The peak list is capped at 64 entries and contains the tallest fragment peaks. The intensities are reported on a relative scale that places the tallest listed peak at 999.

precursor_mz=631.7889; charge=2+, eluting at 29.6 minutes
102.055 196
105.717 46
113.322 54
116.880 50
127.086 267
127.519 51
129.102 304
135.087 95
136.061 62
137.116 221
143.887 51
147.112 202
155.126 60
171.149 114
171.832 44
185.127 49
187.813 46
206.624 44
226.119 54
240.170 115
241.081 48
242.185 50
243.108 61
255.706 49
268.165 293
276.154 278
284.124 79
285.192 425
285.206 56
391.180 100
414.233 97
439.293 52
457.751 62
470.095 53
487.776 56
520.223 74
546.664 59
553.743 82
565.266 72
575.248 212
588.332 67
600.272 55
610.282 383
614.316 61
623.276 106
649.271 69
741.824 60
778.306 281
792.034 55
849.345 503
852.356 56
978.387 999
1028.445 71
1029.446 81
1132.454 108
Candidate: [Carbamyl]-IKEAEEEDEK (0.95)
Modifications: carbamylation on the N-terminus
Chemical formula: C51H83N13O24
Theoretical neutral mass: 1261.5674 Da
Cleavages seen: 9 of 9
Protein match: Kinetochore protein NDC80 homolog (NDC80, O14777)
Position in protein: 518-527
Order not fixed by the main ion series: none
Peak assignments: 147.112 is y1 | 276.154 is y2 | 391.180 is y3 | 520.223 is y4 | 649.271 is y5 | 778.306 is y6 | 849.345 is y7 | 978.387 is y8 | 553.743 is y9^2 | 285.192 is b2 | 414.233 is b3 | 614.316 is b5 | 268.165 is b2-NH3 | 129.102 is a1 | 623.276 is p-NH3^2 | 102.055 is Imm-E

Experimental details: The sample under study is from Homo sapiens. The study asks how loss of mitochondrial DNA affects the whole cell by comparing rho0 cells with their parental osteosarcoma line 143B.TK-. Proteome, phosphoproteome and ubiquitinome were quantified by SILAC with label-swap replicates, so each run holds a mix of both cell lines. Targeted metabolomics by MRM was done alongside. Conditions of this sample: material: cells; strain: 143B.TK- and its rho0 derivative (mixed); method: SILAC labelling, Q Exactive; silac mix: rho0 cells versus parental 143B.TK- cells; fraction: pH 4. The proteins were cleaved with trypsin. For these spectra the fragmentation method was HCD.